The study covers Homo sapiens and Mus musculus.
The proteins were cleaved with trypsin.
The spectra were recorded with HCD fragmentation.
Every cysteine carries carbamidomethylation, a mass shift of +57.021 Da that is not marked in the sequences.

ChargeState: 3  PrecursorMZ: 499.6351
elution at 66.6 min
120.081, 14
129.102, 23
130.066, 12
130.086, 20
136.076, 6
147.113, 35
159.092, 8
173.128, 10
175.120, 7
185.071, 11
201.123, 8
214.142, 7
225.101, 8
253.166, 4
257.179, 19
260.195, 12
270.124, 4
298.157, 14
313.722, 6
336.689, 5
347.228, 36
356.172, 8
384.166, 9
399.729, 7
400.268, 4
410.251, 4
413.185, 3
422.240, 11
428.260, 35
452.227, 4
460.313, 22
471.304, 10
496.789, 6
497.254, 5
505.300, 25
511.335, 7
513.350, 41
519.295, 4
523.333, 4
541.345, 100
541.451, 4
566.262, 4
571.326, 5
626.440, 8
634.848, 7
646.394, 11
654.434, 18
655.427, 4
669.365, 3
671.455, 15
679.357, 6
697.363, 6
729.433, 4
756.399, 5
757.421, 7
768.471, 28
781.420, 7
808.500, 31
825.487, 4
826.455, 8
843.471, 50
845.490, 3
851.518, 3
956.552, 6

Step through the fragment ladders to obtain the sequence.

Precursor: m/z 499.6351; charge: 3+; neutral mass: 1495.883 Da.

Take water plus a proton (19.018) as the start and read the y series from the C-terminus:
y1 147.113: +128.095 = K
y2 260.195: +113.082 = L/I
y3 347.228: +87.033 = S
y4 460.313: +113.085 = L/I
y5 646.394: +186.081 = W
y6 729.433: +83.039 = T(-18.01)
y7 843.471: +114.038 = N
y8 956.552: +113.081 = L/I
Last y ion to whole peptide (MH+): 540.34 = a gap (residues unknown)

Start at 1.007 (a proton) and follow the b series from the N-terminus:
b? 428.260: +427.253 = a gap (residues unknown)
b? 541.345: +113.085 = L/I
b? 654.434: +113.089 = L/I
b? 768.471: +114.037 = N
b? 851.518: +83.047 = T(-18.01)

Result: <gap 427.253>LLNT[Dehydrated]WLSLK, incomplete where a mass is shown. I and L are not distinguished.

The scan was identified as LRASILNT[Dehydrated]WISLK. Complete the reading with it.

427.253 Da is LRAS, whose residues add up to 427.254.
The whole peptide comes to 1495.887 Da, against 1495.883 measured.

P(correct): 0.90
Peak annotations:
m/z 541.345: b5
m/z 843.471: y7
m/z 513.350: a5
m/z 347.228: y3
m/z 428.260: b4
m/z 147.113: y1
m/z 768.471: b7
m/z 129.102: y1-H2O
m/z 460.313: y4
m/z 130.086: y1-NH3
m/z 654.434: b6
m/z 260.195: y2
m/z 422.240: y7 2+
m/z 646.394: y5
m/z 173.128: SI-CO internal
m/z 384.166: NT[Dehydrated]W internal
m/z 159.092: Imm-W
m/z 201.123: SI internal
m/z 956.552: y8
m/z 410.251: b4-H2O
m/z 523.333: b5-H2O
m/z 729.433: y6
m/z 400.268: a4
m/z 519.295: b9 2+
m/z 270.124: T[Dehydrated]W internal
m/z 253.166: b2-NH3
m/z 851.518: b8